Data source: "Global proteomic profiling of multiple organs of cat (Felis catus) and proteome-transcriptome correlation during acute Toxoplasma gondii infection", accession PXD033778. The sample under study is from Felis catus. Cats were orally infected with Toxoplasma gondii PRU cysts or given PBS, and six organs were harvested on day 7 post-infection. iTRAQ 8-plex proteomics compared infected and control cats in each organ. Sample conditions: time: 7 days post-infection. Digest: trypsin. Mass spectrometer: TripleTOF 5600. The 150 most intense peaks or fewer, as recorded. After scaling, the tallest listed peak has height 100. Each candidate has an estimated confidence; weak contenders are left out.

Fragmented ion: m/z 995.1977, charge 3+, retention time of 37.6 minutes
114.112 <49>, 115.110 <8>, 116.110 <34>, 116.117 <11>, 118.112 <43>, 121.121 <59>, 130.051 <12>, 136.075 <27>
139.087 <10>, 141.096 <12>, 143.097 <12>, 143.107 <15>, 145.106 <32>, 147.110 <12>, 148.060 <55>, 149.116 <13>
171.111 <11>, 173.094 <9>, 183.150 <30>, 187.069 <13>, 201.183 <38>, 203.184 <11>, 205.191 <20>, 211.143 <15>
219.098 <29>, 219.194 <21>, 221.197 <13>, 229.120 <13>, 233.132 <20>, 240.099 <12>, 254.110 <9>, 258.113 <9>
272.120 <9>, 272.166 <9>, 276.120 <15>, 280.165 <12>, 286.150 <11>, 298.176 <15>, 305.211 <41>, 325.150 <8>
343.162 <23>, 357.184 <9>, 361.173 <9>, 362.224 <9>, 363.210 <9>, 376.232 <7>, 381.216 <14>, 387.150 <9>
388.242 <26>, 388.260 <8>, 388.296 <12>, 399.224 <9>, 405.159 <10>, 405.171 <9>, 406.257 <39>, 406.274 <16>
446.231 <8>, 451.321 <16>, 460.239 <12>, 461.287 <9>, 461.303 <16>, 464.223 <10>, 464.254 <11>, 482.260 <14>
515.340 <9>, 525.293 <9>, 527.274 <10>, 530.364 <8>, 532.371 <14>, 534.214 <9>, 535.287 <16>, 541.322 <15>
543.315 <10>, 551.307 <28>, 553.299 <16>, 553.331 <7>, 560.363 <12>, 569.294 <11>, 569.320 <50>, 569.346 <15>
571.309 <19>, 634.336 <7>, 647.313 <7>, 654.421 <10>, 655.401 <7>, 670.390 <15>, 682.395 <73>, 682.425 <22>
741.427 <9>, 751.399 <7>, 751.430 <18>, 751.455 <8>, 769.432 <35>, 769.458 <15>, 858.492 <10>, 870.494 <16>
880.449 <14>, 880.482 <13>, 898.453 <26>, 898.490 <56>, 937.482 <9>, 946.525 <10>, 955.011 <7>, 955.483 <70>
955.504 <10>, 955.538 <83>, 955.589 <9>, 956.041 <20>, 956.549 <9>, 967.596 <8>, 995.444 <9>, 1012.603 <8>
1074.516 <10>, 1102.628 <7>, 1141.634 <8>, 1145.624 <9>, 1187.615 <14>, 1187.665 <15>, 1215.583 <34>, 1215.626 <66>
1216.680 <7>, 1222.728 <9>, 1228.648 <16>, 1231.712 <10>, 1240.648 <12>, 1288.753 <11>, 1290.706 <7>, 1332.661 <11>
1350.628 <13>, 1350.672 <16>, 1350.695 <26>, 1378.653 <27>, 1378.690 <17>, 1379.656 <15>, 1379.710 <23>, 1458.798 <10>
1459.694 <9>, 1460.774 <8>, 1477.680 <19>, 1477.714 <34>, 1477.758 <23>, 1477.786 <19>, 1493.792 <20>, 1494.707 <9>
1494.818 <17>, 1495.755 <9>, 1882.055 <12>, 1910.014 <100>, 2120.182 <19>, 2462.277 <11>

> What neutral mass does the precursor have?
2982.571 Da; that is (m/z − 1.00728) times 3.

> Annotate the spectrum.
y1 148.06, y2 219.10, y3 276.12, y4 405.16, y11 1074.52, b1 406.26, b2 569.32, b3 682.40, b4 769.43, b5 898.49, b6 955.50, b8 1215.63, b9 1378.69, b10 1477.76, b11 1910.01, b11++ 955.54, b13 2120.18, y1-H2O 130.05, y4-H2O 387.15, b2-H2O 551.31, b4-H2O 751.43, b5-H2O 880.48, b6-H2O 937.48, b11-H2O++ 946.53, b15-H2O++ 1145.62, a2 541.32, a3 654.42, a8 1187.62, a11 1882.06, internal PIS-H2O 280.17, internal PIS 298.18, internal STTA 361.17, internal PIST 399.22, internal PISTTA 571.31, imm(Y) 136.08, whole tag 305.21, tag reporter 114.11, tag reporter 115.11, tag reporter 116.11, tag reporter 116.12, tag reporter 118.11, tag reporter 121.12, b11++ M+1 956.04, b11++ M+2 956.55

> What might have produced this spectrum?
(+304.21)-TYLSEGPYYVK(+304.21)PISTTAVEGAE
How sure: 0.99